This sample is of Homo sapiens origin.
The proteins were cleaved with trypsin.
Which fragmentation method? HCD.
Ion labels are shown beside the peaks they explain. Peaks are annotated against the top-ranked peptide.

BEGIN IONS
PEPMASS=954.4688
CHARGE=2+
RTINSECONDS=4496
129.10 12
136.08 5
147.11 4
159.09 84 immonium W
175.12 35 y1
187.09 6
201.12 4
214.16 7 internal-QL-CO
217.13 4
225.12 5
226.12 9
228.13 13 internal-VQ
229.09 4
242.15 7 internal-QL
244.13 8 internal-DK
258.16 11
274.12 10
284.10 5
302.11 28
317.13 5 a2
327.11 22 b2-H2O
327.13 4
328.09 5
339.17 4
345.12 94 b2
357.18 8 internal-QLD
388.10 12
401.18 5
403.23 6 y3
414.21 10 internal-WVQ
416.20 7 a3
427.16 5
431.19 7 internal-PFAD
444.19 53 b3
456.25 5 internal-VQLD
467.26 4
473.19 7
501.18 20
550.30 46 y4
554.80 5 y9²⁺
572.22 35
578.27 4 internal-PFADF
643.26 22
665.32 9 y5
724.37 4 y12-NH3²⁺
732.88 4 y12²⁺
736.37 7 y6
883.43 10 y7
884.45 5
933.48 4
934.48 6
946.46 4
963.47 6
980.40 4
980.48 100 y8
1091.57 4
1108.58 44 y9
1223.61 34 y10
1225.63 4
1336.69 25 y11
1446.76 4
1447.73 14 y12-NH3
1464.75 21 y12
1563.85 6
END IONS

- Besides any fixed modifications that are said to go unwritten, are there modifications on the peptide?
  Yes, the peptide carries carbamylation on the N-terminus.

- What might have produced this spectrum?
  [Carbamyl]-DWVQLDKPFADFIDR (confidence 99%)

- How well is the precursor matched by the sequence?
  Against the calculated m/z of 954.4680, the error is +0.9 ppm.